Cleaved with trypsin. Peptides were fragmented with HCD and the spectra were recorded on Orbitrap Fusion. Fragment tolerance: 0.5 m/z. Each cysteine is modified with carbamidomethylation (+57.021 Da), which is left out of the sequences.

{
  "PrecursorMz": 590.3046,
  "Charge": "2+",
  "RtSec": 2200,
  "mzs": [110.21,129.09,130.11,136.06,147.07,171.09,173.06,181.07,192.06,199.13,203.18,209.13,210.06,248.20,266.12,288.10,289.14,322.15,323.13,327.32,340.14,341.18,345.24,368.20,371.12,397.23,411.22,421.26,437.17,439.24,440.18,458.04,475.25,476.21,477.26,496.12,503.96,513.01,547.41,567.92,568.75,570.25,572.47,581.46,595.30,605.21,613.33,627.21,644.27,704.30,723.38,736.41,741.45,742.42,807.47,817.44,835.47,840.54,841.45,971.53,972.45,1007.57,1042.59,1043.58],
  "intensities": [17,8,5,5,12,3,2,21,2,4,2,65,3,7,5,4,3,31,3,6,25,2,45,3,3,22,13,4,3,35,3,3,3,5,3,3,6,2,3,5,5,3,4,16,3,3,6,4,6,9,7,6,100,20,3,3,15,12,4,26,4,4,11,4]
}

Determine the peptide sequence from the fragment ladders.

The precursor's neutral mass is 1178.595 Da, given m/z 590.3046 and charge 2+.

Series: y; read from: C-terminus; start: water plus a proton (19.018):
y1 147.07: +128.05 = K/Q
y2 248.20: +101.13 = T
y3 345.24: +97.04 = P
y4 476.21: +130.97 = M
y5 547.41: +71.20 = A
y6 644.27: +96.86 = P
y7 741.45: +97.18 = P
y8 840.54: +99.09 = V
y9 971.53: +130.99 = M
y10 1042.59: +71.06 = A
Between the last y ion and the whole peptide (MH+): 137.01 = H

From the N-terminus, the b series, with one proton (1.007) as its origin:
b2 209.13: +208.12 = a gap that fits A + H (order open)
b3 340.14: +131.01 = M
b4 439.24: +99.10 = V
b 704.30: +265.06 = a gap that fits H + K/Q (order open)
b 835.47: +131.17 = M
Last b -> MH+ - H2O (whole peptide): 326.12 = maybe Y + Y

With a calculated mass of 1178.594 Da, HAMVPPAMPTK is the matched peptide. Telling K from Q takes more than these masses.

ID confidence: very strong, 99%
Peak identities: y1 at 147.07, y2 at 248.20, y3 at 345.24, y4 at 476.21, y5 at 547.41, y6 at 644.27, y7 at 741.45, y8 at 840.54, y9 at 971.53, y10 at 1042.59, b2 at 209.13, b3 at 340.14, b4 at 439.24, b7 at 704.30, b8 at 835.47, y1-H2O at 129.09, y3-H2O at 327.32, y7-H2O at 723.38, b3-H2O at 322.15, b4-H2O at 421.26, b8-H2O at 817.44, a2 at 181.07, a4 at 411.22, a8 at 807.47, precursor-H2O^2+ at 581.46, b4 isotope at 440.18, y7 isotope at 742.42, y8 isotope at 841.45, y9 isotope at 972.45, y10 isotope at 1043.58